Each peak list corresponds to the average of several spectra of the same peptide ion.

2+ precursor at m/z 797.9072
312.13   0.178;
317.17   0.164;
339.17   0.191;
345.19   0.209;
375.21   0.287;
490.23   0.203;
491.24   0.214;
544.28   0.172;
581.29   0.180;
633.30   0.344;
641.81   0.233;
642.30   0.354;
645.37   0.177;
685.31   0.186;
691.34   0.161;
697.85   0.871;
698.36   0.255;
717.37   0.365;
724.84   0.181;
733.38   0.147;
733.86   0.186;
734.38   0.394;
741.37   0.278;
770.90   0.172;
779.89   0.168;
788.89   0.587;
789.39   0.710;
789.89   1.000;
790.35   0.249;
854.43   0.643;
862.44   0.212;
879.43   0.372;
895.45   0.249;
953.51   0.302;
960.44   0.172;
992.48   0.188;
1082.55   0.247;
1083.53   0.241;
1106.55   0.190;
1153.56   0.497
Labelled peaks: y3+ (375.21), y4+ (490.23), y6+ (717.37), y7+ (854.43), y8+ (953.51), y9+ (1082.55), y10+ (1153.56), y12++ (697.85), y13++ (733.38), b6+ (642.30), b7+ (741.37), b9+ (992.48), b13++ (724.84), b10-H2O++ (544.28), precursor-H2O++ (788.89), precursor-NH3++ (789.39), y12++ isotope (698.36), precursor-NH3++ isotope (789.89), y9+ isotope (1083.53)
Top candidate: EALQAEVHNLDVEK
Confidence in the match: 0.99
Share of listed intensity explained: 62%
Cleavages seen: 11 of 13
Order taken from the database: L3-Q4, V12-E13

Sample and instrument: Source species: Zea mays. Fragmentation = CID.